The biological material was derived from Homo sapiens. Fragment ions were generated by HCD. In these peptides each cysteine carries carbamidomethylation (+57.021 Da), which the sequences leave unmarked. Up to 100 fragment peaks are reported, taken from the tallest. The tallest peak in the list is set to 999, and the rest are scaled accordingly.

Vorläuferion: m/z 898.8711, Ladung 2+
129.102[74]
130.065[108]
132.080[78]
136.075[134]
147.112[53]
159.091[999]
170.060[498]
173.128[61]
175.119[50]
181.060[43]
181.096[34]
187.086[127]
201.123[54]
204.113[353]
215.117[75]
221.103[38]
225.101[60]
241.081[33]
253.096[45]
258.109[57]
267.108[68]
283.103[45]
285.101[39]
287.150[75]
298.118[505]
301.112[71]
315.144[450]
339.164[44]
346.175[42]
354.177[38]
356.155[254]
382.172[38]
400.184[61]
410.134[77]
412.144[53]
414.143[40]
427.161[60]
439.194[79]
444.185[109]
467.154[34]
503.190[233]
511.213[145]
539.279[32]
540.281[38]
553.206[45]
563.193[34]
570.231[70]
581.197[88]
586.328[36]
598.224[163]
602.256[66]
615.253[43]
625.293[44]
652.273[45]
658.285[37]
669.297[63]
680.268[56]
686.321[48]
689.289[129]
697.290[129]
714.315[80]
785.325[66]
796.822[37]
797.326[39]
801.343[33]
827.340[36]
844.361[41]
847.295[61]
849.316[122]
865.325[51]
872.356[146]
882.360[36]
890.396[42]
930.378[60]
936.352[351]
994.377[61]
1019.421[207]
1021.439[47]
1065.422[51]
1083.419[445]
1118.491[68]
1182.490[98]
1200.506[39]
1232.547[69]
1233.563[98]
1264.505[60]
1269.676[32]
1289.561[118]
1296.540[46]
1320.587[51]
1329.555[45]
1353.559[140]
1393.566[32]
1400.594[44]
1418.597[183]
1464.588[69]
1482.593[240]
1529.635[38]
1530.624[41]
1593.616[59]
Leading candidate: WQEGNVFSCSVM[Oxidation]HEA, near certain, 99%
Molecular formula: C76H109N21O26S2
Calculated mass: 1795.7294 Da
Precursor mass error: -1.0 ppm
Explained intensity: 61%
Protein's organism: Homo sapiens
Measured neutral mass: 1795.728 Da
Annotation:
- immonium W, 159.091
- b2-NH3, 298.118
- b2, 315.144
- y9, 1083.419
- y8, 936.352
- y3, 356.155
- y13, 1482.593
- y4, 503.190
- y9-CH4SO, 1019.421
- y13-CH4SO, 1418.597
- b5-NH3, 598.224
- y8-CH4SO, 872.356
- y12, 1353.559
- y6, 689.289
- b6-NH3, 697.290
- y7, 849.316
- y12-CH4SO, 1289.561
- b3, 444.185
- y10, 1182.490
- b6, 714.315
- y4-CH4SO, 439.194
- a2, 287.150
- EGN internal, 301.112
- y13-H2O, 1464.588
- y10-CH4SO, 1118.491
- HE internal, 267.108
- y7-CH4SO, 785.325
- y5, 602.256
- EGNV internal, 400.184
- b3-NH3, 427.161
- y14-NH3, 1593.616
- QE internal, 258.109
- a6, 686.321
- y11, 1296.540
- EGN-H2O internal, 283.103
- y6-CH4SO, 625.293
- b5, 615.253
- b7-NH3, 844.361
- M[Oxidation]HE internal, 414.143
- y14-NH3++, 797.326
- M[Oxidation]H internal, 285.101
- y14-H2O++, 796.822